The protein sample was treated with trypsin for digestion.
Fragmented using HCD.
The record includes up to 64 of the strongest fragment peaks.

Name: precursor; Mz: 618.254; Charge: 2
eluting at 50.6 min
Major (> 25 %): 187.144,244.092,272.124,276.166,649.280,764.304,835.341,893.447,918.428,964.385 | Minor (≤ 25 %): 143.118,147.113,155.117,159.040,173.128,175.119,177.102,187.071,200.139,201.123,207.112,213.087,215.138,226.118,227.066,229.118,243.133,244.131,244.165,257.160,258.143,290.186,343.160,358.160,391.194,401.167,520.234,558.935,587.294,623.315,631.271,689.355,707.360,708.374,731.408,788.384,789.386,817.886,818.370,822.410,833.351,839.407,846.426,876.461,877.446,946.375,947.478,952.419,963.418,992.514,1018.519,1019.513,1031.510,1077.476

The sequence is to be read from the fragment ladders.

The 2+ precursor ion, m/z 618.254, has neutral mass 1234.493 Da.

y ladder, read from the C-terminal end, beginning with water plus a proton (19.018):
y1 175.119: +156.101 = R
y2 276.166: +101.047 = T
y3 391.194: +115.028 = D
y4 520.234: +129.040 = E
y5 649.280: +129.046 = E
y6 764.304: +115.024 = D
y7 835.341: +71.037 = A
y8 964.385: +129.044 = E
y9 1077.476: +113.091 = L/I
MH+ exceeds the last y ion by 158.02, corresponding to D with the terminal +43.01

b series read N-terminus first; origin at a proton (1.007):
b1 159.040: +158.033 = D with the terminal +43.01
b2 272.124: +113.084 = L/I
b3 401.167: +129.043 = E

Match = [Carbamyl]-DLEADEEDTR, mass (calc.) = 1234.495 Da. Note that the steps do not separate L from I.

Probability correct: 99%
Peak identities: {"835.341": "y7", "764.304": "y6", "276.166": "y2", "964.385": "y8", "272.124": "b2", "649.280": "y5", "175.119": "y1", "401.167": "b3", "520.234": "y4", "391.194": "y3", "946.375": "y8-H2O", "244.131": "a2", "1077.476": "y9", "631.271": "y5-H2O", "159.040": "b1"}